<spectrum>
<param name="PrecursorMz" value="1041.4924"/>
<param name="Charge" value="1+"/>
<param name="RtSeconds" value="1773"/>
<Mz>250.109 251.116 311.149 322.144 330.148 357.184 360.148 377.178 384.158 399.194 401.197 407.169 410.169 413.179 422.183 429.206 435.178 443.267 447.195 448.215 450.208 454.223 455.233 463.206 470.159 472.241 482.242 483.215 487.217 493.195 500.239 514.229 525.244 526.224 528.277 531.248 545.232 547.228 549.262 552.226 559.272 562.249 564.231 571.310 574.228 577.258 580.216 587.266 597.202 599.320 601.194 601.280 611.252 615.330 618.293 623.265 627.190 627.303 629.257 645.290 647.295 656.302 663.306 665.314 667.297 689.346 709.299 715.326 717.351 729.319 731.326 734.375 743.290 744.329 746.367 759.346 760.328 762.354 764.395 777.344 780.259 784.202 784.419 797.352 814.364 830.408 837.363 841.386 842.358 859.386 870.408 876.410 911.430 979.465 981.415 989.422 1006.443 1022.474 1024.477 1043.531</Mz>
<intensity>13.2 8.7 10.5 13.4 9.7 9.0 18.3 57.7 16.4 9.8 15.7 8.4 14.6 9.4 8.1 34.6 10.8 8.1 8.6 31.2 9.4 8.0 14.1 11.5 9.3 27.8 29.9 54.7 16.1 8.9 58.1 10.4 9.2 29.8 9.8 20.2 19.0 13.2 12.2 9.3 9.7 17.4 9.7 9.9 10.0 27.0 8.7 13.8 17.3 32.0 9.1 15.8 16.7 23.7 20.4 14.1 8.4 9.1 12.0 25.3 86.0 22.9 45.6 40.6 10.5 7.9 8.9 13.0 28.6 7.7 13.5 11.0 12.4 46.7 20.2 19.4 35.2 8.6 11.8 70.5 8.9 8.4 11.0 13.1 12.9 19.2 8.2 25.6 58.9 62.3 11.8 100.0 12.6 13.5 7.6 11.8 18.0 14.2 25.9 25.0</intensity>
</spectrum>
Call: NYVANTNVF [0.99]
Monoisotopic mass: 1040.4927 Da
Cleavages seen: 7 of 8
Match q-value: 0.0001
Organism: Homo sapiens
Marked peaks: 377.18 -> b3, 429.21 -> int. NTNV, 448.22 -> b4, 463.21 -> y4-NH3, 545.23 -> b5-NH3, 562.25 -> b5, 577.26 -> y5-NH3, 645.29 -> b6-H2O, 647.30 -> y6-H2O, 663.31 -> b6, 665.31 -> y6, 746.37 -> y7-H2O, 759.35 -> b7-H2O, 760.33 -> b7-NH3, 764.40 -> y7, 777.34 -> b7, 859.39 -> b8-NH3, 876.41 -> b8, 1024.48 -> precursor-NH3

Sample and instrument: Species of origin: Homo sapiens. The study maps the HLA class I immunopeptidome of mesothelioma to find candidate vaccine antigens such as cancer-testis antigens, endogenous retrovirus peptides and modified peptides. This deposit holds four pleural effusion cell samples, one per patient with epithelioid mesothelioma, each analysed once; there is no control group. The sample: material: pleural effusion cells; clinical group: epithelioid malignant pleural mesothelioma; extract: HLA class I peptides (W6/32 immunoprecipitation). The peptides were analyzed without enzymatic digestion. Instrument used: Bruker Daltonics timsTOF series.